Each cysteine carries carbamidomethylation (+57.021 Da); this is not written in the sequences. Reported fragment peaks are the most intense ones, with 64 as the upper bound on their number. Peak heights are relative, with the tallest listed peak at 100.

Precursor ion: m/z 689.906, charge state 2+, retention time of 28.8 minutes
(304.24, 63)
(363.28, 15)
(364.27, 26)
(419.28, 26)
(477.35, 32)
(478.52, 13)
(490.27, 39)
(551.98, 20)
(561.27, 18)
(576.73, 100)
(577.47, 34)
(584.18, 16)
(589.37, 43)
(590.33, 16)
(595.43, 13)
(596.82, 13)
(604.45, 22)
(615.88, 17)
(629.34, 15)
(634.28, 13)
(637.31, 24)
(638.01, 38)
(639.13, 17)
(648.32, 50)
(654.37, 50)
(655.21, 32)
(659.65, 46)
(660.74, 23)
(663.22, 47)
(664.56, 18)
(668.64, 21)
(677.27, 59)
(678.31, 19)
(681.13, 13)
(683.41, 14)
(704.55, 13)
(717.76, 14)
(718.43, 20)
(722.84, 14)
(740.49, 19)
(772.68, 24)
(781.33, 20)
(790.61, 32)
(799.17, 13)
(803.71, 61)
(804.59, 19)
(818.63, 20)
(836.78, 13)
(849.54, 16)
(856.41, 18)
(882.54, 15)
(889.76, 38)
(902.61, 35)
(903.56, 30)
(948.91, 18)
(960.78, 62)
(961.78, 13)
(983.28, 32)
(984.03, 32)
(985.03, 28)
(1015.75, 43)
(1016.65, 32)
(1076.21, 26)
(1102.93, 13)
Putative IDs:
1. ILHLVTLVAN[Deamidated]ER (95%)
Formula: C62H107N17O18 | Calculated mass: 1377.7980 Da | Cleavages seen: 7 of 11 | Precursor neutral mass: 1377.797 Da
Ions assigned: 304.24: y2 | 364.27: b3 | 419.28: y3 | 477.35: b4 | 478.52: b4 13C | 490.27: y4 | 589.37: y5 | 590.33: y5 13C | 681.13: precursor-H2O^2 | 772.68: b7-H2O | 790.61: b7 | 803.71: y7 | 804.59: y7 13C | 889.76: b8 | 902.61: y8 | 960.78: b9 | 961.78: b9 13C | 1015.75: y9 | 1016.65: y9 13C

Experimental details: This sample is of Eubacterium limosum origin. Conditions of this sample: strain: ATCC 8486; material: cells; medium: defined medium with 50 mM proline betaine; treatment: growth substrate proline betaine. Peptides were produced with trypsin as the protease. Instrument of acquisition: Orbitrap Fusion. Fragment m/z values are accurate only to about 0.5.